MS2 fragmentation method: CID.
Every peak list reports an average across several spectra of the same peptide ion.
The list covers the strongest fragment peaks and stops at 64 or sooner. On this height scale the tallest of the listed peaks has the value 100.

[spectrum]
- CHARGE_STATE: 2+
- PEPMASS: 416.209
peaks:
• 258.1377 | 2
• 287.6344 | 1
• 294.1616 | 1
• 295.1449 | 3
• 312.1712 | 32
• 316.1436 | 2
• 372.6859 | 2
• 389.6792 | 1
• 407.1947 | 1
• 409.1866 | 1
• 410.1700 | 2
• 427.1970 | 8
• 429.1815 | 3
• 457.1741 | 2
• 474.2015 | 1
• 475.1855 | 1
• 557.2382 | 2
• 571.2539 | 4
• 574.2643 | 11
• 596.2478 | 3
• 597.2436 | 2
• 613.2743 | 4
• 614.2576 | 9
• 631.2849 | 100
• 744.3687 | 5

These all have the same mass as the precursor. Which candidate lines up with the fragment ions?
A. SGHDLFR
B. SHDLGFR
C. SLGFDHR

The answer is C. Series b and y, matched ions: 2 for A, 2 for B and 9 for C.

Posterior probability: 99%
Peak assignments:
258.1377  b3
287.6344  y4++
294.1616  y2-H2O
295.1449  y2-NH3
312.1712  y2
316.1436  y5++
372.6859  y6++
407.1947  precursor-H2O++
409.1866  y3-H2O
410.1700  y3-NH3
427.1970  y3
457.1741  int. GFDH
557.2382  y4-NH3
574.2643  y4
613.2743  y5-H2O
614.2576  y5-NH3
631.2849  y5
744.3687  y6